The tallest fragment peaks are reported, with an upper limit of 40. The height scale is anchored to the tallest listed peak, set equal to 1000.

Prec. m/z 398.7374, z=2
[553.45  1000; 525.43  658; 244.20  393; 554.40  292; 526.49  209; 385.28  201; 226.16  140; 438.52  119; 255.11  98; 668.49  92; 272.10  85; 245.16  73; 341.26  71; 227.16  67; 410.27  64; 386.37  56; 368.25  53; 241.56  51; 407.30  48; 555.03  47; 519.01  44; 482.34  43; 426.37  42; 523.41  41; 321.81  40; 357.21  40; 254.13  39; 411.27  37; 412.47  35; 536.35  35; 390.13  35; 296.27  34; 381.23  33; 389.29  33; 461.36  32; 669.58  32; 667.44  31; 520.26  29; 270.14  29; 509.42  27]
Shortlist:
  DRLPAPK | 99%
Modified residues: none | Share of listed intensity explained: 74% | Backbone bonds with an ion: 4 of 6 | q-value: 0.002 | Precursor neutral mass: 795.460 Da | Residues the ladder does not order: D1-R2, P6-K7
Fragment matches:
525.43  y5
272.10  b2
385.28  b3
482.34  b4
553.45  b5
226.16  y2-H2O
254.13  b2-H2O
255.11  b2-NH3
368.25  b3-NH3
536.35  b5-NH3
357.21  a3
244.20  y2 or a2
386.37  b3 isotope
526.49  y5 isotope
554.40  b5 isotope

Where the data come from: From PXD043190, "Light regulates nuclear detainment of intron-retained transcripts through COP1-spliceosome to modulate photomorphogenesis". This one is from Arabidopsis thaliana. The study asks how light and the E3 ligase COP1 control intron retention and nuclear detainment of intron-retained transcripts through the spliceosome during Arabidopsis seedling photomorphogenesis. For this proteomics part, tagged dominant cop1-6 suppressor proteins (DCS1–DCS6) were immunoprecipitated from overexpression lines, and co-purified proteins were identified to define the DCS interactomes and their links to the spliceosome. The sample: genotype: DCS4 overexpression (Flag tag); treatment: immunoprecipitation bait DCS4 (Flag tag). Proteins were proteolysed with trypsin. The spectra come from Orbitrap Fusion, and fragmentation was by HCD. Fragment masses are of low resolution, good to about 0.5 m/z.